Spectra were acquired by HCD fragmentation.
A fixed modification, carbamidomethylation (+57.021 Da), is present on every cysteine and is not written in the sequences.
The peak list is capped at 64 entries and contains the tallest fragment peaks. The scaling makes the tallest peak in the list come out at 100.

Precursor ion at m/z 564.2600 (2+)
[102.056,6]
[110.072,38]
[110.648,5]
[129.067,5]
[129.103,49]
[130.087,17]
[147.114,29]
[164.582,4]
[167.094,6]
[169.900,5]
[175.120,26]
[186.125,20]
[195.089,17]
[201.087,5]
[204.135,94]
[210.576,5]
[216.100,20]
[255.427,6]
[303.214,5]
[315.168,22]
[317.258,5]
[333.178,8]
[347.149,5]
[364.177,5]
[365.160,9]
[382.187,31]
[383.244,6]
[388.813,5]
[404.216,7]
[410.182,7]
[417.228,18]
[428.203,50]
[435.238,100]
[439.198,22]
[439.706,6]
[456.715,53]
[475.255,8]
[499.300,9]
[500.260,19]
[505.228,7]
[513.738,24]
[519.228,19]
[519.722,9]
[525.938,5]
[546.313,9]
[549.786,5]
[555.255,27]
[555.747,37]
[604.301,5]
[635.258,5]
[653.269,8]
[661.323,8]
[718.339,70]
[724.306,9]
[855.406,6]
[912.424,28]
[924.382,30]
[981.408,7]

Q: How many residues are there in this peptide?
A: Length: 12 residues.

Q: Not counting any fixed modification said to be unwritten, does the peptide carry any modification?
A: None to report.

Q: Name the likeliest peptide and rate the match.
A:
1. TNGHGGEAAEGK, probability 0.99

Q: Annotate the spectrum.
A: y2 (204.14); y8 (718.34); y10^2+ (456.72); y9^2+ (428.20); y1-18 (129.10); Imm-H (110.07); prec-17^2+ (555.75); a4 (382.19); b10 (924.38); y1 (147.11); y10 (912.42); prec-18^2+ (555.26); y11^2+ (513.74); y3-18 (315.17); y2-18 (186.13); b2 (216.10); y1-17 (130.09); int GH (195.09); b8 (724.31); y7 (661.32); b7 (653.27); y3 (333.18); y5 (475.26); y4 (404.22); b4 (410.18); y11-17^2+ (505.23); b11 (981.41); int GH-28 (167.09); y9 (855.41); Imm-E (102.06); b7-18 (635.26); y6 (604.30); int EA (201.09)

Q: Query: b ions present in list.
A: b2, b4, b7, b8, b10 and b11.

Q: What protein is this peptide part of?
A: Tripartite motif-containing protein 29 (TRIM29, Q14134), residues 43 to 54.

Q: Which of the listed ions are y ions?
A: y1, y2, y3, y4, y5, y6, y7, y8, y9, y10 and y11.

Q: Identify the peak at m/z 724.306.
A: Peak m/z 724.306 -> b8: the first 8 residues (TNGHGGEA), charge 1+.